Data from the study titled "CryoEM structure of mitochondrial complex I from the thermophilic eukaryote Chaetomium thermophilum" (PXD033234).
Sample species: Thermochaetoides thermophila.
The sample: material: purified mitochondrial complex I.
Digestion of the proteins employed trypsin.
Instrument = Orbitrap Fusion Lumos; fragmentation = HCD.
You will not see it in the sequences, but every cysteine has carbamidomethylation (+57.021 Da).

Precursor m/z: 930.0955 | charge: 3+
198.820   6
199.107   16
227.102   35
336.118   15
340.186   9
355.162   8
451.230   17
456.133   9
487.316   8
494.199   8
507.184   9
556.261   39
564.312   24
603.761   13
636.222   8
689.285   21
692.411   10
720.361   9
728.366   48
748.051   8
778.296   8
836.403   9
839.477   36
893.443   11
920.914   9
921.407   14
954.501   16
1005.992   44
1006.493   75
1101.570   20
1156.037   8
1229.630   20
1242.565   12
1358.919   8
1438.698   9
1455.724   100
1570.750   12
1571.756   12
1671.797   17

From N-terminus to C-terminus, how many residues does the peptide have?
A total of 24 residues.

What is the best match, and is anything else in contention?
AAYGDGNEPELTDPEQFDFKLFER [very strong, 99%]

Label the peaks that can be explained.
199.107: int EP-CO | 227.102: int EP | 336.118: int YGD | 340.186: int PEL | 355.162: int PEQ | 451.230: y3 | 556.261: int PELTD | 564.312: y4 | 692.411: y5 | 728.366: y11++ | 778.296: b8 | 836.403: y13++ | 839.477: y6 | 954.501: y7 | 1005.992: y16++ | 1006.493: y16++ iso1 | 1101.570: y8 | 1156.037: y19++ | 1229.630: y9 | 1438.698: y11-NH3 | 1455.724: y11 | 1570.750: y12 | 1571.756: y12 iso1 | 1671.797: y13

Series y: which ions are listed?
y3, y4, y5, y6, y7, y8, y9, y11, y12, y13, y16 and y19.

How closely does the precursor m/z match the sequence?
That is an error of -0.6 ppm, since the calculated m/z is 930.0961.